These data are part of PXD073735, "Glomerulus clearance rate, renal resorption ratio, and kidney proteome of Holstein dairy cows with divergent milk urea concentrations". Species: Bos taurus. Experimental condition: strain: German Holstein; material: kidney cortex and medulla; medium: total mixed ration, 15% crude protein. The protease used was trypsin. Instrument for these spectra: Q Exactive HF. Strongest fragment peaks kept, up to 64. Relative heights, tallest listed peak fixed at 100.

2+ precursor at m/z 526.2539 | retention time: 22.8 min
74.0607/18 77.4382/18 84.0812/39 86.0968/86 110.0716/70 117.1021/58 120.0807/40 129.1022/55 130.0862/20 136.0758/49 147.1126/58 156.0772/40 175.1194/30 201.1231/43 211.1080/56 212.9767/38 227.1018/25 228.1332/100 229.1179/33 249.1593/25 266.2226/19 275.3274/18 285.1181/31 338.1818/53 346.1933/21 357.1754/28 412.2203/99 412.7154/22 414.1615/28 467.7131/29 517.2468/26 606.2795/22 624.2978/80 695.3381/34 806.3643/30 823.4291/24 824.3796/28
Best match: VQEAPIEEH (0.99)
Modified residues: none
Bond coverage: 6 of 8
From protein: Guanidinoacetate N-methyltransferase (GAMT, Q2TBQ3)
Position in protein: 78-86
Precursor neutral mass: 1050.493 Da
Order not shown by the fragments: V1-Q2, P5-I6
Peaks accounted for:
- y1 +H, 156.0772
- y2 +E, 285.1181
- y3 +E, 414.1615
- y5 +PI, 624.2978
- y6 +A, 695.3381
- y7 +E, 824.3796
- b2 +VQ, 228.1332
- b3 +E, 357.1754
- y5-H2O, 606.2795
- y7-H2O, 806.3643
- y8-H2O²⁺, 467.7131
- b2-NH3, 211.1080
- precursor-H2O²⁺, 517.2468
- immonium L/I, 86.0968
- immonium H, 110.0716